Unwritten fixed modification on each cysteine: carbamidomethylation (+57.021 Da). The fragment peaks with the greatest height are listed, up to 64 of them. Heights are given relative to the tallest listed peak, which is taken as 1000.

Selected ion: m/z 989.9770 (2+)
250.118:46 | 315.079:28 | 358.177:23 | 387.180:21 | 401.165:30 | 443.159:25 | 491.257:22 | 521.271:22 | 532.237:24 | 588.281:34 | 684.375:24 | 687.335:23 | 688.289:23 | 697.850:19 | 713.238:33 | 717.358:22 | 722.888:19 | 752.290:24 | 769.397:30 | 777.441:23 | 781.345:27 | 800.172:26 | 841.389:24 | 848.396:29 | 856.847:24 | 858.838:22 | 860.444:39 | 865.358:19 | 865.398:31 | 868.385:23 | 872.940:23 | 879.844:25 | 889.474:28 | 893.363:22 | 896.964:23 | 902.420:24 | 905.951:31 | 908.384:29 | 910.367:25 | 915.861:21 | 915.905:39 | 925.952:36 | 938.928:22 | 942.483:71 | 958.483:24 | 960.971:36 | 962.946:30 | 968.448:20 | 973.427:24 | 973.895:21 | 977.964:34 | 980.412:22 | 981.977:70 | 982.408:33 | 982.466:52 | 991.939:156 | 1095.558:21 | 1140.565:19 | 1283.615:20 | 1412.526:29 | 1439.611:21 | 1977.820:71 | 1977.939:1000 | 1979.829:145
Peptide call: QTQISETNVILSM(ox)DNNR (45%)
Measured neutral mass: 1977.939 Da
Labelled peaks: 358.177 = b3, 687.335 = b6, 752.290 = y6, 865.398 = y7, 902.420 = b8, 925.952 = y16++

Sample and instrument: Species in the dataset: Saccharomyces cerevisiae and Escherichia coli str. K-12 substr. W3110. The study develops a workflow to enrich newly synthesised proteins labelled by BONCAT (azidohomoalanine) using click chemistry and streptavidin affinity capture for metaproteomics. It was tested on a mixture of AHA-labelled E. coli shifted from glucose to lactose and unlabelled yeast. It was then applied to a laboratory biogas reactor community shifted from glucose to ethanol. Experimental condition: extract: newly synthesised protein eluate (amino acid-blocked streptavidin beads). Digestion: trypsin. Instrument used: Bruker Daltonics timsTOF series.